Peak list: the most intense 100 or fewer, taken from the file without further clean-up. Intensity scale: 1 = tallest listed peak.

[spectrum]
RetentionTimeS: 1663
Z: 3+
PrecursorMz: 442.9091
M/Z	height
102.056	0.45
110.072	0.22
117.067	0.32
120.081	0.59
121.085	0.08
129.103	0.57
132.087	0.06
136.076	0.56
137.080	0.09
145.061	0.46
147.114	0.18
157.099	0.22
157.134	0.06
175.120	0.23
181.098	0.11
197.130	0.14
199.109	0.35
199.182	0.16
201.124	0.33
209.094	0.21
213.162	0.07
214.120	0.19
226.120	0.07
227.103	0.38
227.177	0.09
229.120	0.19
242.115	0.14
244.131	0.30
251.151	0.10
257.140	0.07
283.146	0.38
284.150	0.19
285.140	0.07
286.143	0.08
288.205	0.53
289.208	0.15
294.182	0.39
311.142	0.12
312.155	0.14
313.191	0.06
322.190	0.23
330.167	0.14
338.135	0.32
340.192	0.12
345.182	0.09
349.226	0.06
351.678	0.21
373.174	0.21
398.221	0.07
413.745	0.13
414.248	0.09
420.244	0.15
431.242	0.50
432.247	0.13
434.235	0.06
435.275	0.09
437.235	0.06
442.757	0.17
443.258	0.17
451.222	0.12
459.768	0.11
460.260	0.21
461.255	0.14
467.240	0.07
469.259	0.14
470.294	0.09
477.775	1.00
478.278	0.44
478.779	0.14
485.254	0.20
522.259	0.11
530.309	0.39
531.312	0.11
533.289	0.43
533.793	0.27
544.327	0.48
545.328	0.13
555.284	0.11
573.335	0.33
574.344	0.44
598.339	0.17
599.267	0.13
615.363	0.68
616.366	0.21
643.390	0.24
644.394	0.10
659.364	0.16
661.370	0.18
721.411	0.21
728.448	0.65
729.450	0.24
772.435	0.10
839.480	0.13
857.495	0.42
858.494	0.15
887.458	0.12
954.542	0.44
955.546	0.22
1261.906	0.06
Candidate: SGVEPELALHFK (confidence 99%)
Mods: none
Precursor mass error: +5.7 ppm
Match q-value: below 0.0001
Source protein: DNA-binding protein (C3Y92_02770, A0A4P6HY45)
Protein positions: 246-257
Neutral mass: 1325.705 Da
Stretches of unproven order: S1-G2
Annotation: y8++ at 477.775, y5+ at 615.363, y6+ at 728.448, imm. F at 120.081, y1-H2O+ at 129.103, y3+ at 431.242, y4+ at 544.327, b2+ at 145.061, imm. E at 102.056, y8++ iso1 at 478.278, y8+ at 954.542, y9-H2O++ at 533.289, y7+ at 857.495, y2+ at 294.182, internal EP at 227.103, internal EP-CO at 199.109, internal VE-CO at 201.124, a2+ at 117.067, b3+ at 244.131, y9-H2O++ iso1 at 533.793, y6+ iso1 at 729.450, internal ALH at 322.190, internal GV at 157.099, y8+ iso1 at 955.546, imm. H at 110.072, b4+ at 373.174, internal EP-H2O at 209.094, y5+ iso1 at 616.366, internal VE at 229.120, internal PELALH at 661.370, y1+ at 147.114, y5-NH3+ at 598.339, y7+ iso1 at 858.494, y7-H2O++ at 420.244, y8-NH3++ at 469.259, y8++ iso2 at 478.779, y3+ iso1 at 432.247, y4+ iso1 at 545.328, y7-H2O+ at 839.480, b6+ at 599.267, internal LH at 251.151, internal LALH at 435.275, imm. F iso1 at 121.085, internal GVE at 286.143, internal LHF at 398.221, b3-H2O+ at 226.120, precursor-NH3+++ at 437.235

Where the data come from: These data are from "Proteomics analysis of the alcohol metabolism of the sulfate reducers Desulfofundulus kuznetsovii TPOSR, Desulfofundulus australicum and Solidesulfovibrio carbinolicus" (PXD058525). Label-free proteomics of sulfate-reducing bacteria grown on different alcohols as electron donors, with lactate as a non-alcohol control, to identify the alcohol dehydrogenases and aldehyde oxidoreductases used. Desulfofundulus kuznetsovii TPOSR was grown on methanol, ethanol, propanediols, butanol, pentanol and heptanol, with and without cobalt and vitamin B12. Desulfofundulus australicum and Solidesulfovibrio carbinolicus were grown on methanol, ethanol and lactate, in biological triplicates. Conditions of this sample: material: cells; genotype: wild type; treatment: electron donor: methanol; dose: 20 mM; medium: sulfate basal medium with cobalt and vitamin B12; time: mid-exponential phase. Enzyme used for proteolysis: trypsin. Recorded with HCD fragmentation (instrument: Orbitrap Exploris 480).